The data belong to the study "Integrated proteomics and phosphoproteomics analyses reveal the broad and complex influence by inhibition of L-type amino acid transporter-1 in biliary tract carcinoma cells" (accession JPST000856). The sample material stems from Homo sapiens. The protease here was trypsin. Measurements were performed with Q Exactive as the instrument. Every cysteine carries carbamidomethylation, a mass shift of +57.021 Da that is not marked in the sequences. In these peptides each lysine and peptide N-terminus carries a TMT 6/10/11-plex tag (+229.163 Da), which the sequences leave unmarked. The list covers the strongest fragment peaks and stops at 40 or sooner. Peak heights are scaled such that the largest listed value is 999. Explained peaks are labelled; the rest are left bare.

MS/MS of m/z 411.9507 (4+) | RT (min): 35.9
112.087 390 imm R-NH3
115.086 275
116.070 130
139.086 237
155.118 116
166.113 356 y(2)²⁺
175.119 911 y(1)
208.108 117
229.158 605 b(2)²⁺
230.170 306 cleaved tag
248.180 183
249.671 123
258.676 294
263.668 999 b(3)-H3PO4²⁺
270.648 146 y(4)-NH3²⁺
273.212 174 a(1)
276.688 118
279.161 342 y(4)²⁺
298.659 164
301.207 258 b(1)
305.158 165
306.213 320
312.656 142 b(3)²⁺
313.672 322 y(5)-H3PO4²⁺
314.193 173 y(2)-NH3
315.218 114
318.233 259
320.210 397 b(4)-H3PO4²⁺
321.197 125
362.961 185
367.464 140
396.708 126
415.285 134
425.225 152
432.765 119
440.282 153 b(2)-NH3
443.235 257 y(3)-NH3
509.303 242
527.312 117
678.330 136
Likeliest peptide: ARS[+79.9663]LPSS[+79.9663]PERR
Posterior probability: 0.85
Other contenders: ARS[+79.9663]LPS[+79.9663]SPERR, 0.05; ARSLPS[+79.9663]S[+79.9663]PERR, 0.05
Modifications: phosphorylation on S3 and phosphorylation on S7
Molecular formula: C59[13C]4H112N21[15N]O25P2
Matched intensity: 59%
Source protein: Protein phosphatase 1 regulatory subunit 3D (PPP1R3D, O95685)
Location: 72-82
Organism: Homo sapiens
Residues the ladder does not order: L4-S7, P8-E9